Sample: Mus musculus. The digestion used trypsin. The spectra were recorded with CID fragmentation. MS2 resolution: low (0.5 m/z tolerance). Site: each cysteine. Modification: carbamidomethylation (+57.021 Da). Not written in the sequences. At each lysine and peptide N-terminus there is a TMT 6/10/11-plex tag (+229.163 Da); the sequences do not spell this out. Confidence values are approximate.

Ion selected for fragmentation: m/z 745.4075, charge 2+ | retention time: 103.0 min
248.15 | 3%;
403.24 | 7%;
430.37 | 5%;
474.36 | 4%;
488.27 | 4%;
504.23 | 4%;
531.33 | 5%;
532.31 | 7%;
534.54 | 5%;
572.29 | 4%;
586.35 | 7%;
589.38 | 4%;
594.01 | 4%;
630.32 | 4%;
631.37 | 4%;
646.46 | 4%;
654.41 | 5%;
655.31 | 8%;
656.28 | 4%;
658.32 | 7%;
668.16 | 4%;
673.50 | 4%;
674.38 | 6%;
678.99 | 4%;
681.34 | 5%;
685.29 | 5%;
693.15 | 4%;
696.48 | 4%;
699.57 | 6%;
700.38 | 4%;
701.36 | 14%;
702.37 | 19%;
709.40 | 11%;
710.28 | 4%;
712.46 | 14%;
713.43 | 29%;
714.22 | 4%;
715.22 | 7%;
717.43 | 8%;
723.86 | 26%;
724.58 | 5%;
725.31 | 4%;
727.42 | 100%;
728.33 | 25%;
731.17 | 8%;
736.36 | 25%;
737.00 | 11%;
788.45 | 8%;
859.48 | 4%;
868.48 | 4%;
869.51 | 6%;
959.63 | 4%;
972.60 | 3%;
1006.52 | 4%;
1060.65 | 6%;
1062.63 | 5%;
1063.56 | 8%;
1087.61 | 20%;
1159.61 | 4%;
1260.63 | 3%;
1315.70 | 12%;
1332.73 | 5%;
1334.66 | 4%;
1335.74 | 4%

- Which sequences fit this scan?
  TVTQEALDLDR [near certain]

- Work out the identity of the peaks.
  403.24: y3 | 430.37: b2 | 531.33: b3 | 685.29: y6-NH3 | 702.37: y6 | 736.36: parent-H2O++ | 788.45: b5 | 859.48: b6 | 959.63: y8 | 972.60: b7 | 1060.65: y9 | 1087.61: b8 | 1159.61: y10 | 1315.70: b10

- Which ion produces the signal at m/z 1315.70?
  It is b10 at m/z 1315.70: the first 10 residues (TVTQEALDLD), charge 1+.